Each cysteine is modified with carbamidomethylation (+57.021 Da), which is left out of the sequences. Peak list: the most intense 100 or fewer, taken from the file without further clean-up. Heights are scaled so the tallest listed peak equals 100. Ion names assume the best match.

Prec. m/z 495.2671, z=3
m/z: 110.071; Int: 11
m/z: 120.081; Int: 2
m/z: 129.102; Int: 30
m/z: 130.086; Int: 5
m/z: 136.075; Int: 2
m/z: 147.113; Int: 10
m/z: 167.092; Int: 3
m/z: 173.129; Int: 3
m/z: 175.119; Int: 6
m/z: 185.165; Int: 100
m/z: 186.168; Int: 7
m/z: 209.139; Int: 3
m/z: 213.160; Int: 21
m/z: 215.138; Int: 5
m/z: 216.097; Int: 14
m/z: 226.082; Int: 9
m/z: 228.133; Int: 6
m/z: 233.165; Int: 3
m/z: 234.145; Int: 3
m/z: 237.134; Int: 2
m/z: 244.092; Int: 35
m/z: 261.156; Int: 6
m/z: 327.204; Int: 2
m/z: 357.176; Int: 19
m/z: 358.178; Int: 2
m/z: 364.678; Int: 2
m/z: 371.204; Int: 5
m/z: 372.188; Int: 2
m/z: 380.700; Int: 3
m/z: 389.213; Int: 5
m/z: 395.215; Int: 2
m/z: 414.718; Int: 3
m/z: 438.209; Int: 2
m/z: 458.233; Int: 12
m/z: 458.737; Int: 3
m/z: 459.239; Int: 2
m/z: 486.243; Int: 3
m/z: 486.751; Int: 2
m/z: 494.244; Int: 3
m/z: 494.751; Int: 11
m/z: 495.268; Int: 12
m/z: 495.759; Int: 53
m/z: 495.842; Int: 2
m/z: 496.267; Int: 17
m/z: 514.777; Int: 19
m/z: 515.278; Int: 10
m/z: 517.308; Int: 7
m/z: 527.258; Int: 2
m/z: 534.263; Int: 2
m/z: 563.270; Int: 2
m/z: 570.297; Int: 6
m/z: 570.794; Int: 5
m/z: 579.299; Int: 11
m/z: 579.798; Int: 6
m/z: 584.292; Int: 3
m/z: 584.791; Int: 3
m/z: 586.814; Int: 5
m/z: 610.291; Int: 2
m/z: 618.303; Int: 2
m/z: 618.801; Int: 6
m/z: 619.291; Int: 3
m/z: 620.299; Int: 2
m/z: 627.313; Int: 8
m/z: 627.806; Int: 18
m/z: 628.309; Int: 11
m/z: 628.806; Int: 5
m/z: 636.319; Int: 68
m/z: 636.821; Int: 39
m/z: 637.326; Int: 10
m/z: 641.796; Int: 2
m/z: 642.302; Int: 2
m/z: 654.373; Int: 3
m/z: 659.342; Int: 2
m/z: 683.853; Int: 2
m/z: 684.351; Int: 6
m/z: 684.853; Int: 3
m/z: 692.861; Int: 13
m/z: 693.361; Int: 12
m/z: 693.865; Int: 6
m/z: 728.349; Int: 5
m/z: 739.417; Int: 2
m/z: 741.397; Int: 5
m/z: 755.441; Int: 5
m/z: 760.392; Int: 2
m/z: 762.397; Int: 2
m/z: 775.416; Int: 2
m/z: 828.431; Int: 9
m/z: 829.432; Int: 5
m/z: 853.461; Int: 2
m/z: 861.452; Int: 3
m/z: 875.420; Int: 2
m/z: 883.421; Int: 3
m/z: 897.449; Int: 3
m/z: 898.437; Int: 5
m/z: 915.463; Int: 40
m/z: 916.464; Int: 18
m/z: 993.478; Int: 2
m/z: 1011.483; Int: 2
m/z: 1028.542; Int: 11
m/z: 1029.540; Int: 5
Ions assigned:
185.17  a2
636.32  y11 2+
915.46  y8
636.82  y11 2+ isotope
244.09  internal NE
129.10  y1-H2O
213.16  b2
357.18  internal INE
514.78  y9 2+
916.46  y8 isotope
627.81  y11-NH3 2+
216.10  internal NE-CO
692.86  y12 2+
693.36  y12 2+ isotope
458.23  y8 2+
495.27  parent 3+
628.31  y11-NH3 2+ isotope
1028.54  y9
110.07  imm H
579.30  y10 2+
637.33  y11 2+ 2nd isotope
147.11  y1
515.28  y9 2+ isotope
828.43  y7
226.08  internal NE-H2O
627.31  y11-H2O 2+
186.17  a2 isotope
517.31  y4
228.13  internal IN
579.80  y10 2+ isotope
570.30  y10-H2O 2+
684.35  y12-NH3 2+
261.16  y2
693.87  y12 2+ 2nd isotope
1029.54  y9 isotope
741.40  y6
371.20  y6 2+
829.43  y7 isotope
570.79  y10-H2O 2+ isotope
130.09  y1-NH3
628.81  y11-NH3 2+ 2nd isotope
389.21  y3
898.44  y8-NH3
654.37  y5
897.45  y8-H2O
684.85  y12-NH3 2+ isotope
414.72  y7 2+
458.74  y8 2+ isotope
683.85  y12-H2O 2+
372.19  y3-NH3
327.20  b3
358.18  internal INE isotope
459.24  y8 2+ 2nd isotope
Hits:
1. VINEISSSHKQNK (very high, 99%)
PTMs: none; Elemental formula: C62H106N20O22; Monoisotopic mass: 1482.7791 Da; Organism: Nasonia vitripennis; Order taken from the database: none

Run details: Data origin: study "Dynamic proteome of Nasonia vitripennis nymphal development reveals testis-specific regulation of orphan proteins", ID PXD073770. The sample analysed here came from Nasonia vitripennis. Enzyme: trypsin. The peptides were measured on Q Exactive HF.